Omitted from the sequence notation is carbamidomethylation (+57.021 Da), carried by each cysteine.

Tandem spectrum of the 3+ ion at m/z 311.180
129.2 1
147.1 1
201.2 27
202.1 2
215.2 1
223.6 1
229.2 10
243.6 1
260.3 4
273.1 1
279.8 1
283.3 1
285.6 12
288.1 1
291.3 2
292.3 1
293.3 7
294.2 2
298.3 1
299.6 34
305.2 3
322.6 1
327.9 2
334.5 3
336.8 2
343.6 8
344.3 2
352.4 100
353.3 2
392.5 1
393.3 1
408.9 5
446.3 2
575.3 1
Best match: DIKEWIK
Confidence: 0.99
Elemental formula: C44H70N10O12 | Theoretical neutral mass: 930.5175 Da | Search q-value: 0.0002 | Measured neutral mass: 930.518 Da | Order taken from the database: K3-W5, I6-K7
Peak labels:
* 352.4 = y5++
* 201.2 = a2
* 229.2 = b2
* 408.9 = y6++
* 260.3 = y2
* 327.9 = b5-H2O++

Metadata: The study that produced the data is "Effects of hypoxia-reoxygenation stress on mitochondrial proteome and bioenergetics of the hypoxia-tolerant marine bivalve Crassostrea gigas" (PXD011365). Source species: Magallana gigas. Proteolysis: trypsin. The fragment scans are low resolution (about ±0.5 m/z).